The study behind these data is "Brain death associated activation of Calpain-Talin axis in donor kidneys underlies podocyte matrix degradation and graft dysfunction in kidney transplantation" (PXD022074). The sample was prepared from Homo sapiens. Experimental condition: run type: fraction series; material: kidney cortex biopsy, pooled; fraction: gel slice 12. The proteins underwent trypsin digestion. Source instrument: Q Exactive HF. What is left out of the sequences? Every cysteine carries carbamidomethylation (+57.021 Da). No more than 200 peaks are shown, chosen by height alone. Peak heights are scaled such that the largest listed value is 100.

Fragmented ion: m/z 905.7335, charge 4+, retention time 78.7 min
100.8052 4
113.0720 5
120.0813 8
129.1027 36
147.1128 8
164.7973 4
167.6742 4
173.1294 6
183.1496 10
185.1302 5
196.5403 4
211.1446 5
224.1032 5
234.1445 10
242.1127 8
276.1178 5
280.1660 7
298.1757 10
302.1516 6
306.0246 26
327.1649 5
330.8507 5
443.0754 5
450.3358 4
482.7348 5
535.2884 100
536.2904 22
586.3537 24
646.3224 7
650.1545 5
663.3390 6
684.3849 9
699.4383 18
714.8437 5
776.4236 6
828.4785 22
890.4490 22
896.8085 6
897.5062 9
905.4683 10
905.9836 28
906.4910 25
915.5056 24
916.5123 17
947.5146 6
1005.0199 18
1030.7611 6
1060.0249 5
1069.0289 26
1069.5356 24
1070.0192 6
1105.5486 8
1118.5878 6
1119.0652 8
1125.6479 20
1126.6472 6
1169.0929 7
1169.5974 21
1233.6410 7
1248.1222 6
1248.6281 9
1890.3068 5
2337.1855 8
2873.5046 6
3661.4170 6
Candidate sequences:
1. KTATALLESPLSATVEDALQSFLKAEELQPGFSK | very likely, 90%
Theoretical neutral mass: 3618.9033 Da; Bonds covered: 15 of 33; From protein: Regulator of microtubule dynamics protein 3 (RMDN3, Q96TC7); Protein positions: 385-418; Taxon: Homo sapiens; Observed mass: 3618.905 Da; Residues the ladder does not order: K1-L6, P10-L11, S12-A13, E16-L23, A25-E27, P30-F32
Peak assignments:
535.29 y5
129.10 y1-18
1069.03 y19^2+
586.35 b6
1069.54 y19^2+ isotope
915.51 b9
536.29 y5 isotope
828.48 b8
1125.65 b11
699.44 b7
916.51 b9 isotope
298.18 int. SPL
183.15 int. PL-28
234.14 y2
897.51 b9-18
684.38 b14-17^2+
1248.63 y23^2+ isotope
147.11 y1
1105.55 y10
2337.19 y21
120.08 immonium F
280.17 int. SPL-18
1233.64 y11
646.32 y6-17
1169.09 y21^2+
1248.12 y23^2+
1118.59 y20^2+
776.42 y7
663.34 y6
947.51 b19-18^2+
1126.65 b11 isotope
211.14 int. PL
1060.02 y19-18^2+